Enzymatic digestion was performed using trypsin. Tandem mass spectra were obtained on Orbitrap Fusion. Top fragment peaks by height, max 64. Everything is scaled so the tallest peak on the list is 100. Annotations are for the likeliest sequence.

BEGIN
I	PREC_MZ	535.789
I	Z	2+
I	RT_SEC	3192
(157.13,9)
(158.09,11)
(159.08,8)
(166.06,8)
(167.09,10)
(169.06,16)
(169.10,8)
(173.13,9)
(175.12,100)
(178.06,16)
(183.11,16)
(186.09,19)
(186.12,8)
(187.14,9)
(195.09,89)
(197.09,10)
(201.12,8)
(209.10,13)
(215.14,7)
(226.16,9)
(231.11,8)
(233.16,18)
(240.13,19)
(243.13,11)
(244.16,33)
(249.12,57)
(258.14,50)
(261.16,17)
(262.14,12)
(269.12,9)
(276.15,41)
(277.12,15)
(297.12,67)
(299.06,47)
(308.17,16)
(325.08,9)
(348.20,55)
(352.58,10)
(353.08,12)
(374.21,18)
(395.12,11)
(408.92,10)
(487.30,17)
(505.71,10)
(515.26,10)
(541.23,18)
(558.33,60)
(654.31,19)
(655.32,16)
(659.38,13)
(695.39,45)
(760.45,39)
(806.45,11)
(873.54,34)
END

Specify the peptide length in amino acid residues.
A total of 9 residues.

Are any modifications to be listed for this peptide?
No, there is none to report.

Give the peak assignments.
158.09 is y1-NH3 | 175.12 is y1 | 249.12 is a2 | 277.12 is b2 | 308.17 is internal VHA | 348.20 is y6²⁺ | 374.21 is y3 | 487.30 is y4 | 558.33 is y5 | 695.39 is y6

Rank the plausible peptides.
EFVHAIAQR (99%)

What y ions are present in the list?
y1, y3, y4, y5 and y6.

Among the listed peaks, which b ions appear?
b2.

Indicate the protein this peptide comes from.
Uncharacterized protein (SPO3568, Q5LMJ5, Ruegeria pomeroyi), residues 147 to 155.